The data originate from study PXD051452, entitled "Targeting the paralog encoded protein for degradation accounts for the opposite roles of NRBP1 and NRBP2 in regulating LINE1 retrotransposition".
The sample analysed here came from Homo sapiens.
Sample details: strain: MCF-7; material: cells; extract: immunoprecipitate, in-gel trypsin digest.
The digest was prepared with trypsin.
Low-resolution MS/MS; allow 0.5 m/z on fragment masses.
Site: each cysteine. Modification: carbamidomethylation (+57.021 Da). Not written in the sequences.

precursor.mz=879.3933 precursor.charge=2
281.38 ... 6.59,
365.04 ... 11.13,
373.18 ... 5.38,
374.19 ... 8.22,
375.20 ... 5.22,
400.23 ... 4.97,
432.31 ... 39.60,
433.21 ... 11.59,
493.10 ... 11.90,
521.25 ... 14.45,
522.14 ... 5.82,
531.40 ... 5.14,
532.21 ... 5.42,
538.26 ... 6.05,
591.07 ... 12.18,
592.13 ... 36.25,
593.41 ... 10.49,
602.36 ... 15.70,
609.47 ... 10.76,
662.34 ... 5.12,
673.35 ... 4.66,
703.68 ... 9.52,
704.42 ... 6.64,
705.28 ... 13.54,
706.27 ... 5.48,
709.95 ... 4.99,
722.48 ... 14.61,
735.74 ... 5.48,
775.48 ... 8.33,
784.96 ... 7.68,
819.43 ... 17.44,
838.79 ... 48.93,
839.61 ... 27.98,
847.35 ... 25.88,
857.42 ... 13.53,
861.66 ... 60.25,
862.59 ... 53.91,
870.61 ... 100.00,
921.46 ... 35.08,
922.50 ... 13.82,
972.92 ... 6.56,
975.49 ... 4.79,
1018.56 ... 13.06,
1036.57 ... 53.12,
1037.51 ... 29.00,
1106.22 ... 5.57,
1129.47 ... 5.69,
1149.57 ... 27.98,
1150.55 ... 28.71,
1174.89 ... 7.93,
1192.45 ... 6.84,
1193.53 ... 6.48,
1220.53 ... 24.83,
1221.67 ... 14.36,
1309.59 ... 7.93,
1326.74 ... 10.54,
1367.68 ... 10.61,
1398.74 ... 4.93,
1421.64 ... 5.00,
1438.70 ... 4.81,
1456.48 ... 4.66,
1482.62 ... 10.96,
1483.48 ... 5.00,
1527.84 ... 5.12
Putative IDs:
1. QM[Oxidation]DFAIDW[Dioxidation]TAVEAGR, 0.90
Formula: C75H112N20O27S; Monoisotopic mass: 1756.7726 Da; Matched intensity: 55%; Bonds covered: 9 of 14; Protein match: Patatin-like phospholipase domain-containing protein 6 (PNPLA6, Q8IY17); Protein's organism: Homo sapiens
Peak assignments: b3-H2O (373.18), b3-NH3 (374.19), y4 (432.31), y4 M+1 (433.21), b4-NH3 (521.25), b4-NH3 M+1 (522.14), y5 (531.40), b4 (538.26), b5-H2O (591.07), b5-NH3 (592.13), y6 (602.36), b5 (609.47), b6-H2O (704.42), b6-NH3 (705.28), b6-NH3 M+1 (706.27), b6 (722.48), b7-H2O (819.43), precursor-H2O++ (870.61), y8 (921.46), y8 M+1 (922.50), y9-H2O (1018.56), y9 (1036.57), y10 (1149.57), y11 (1220.53), y11 M+1 (1221.67), b11-NH3 (1309.59), b11 (1326.74), y12 (1367.68), b12-NH3 (1438.70), y13 (1482.62), y13 M+1 (1483.48)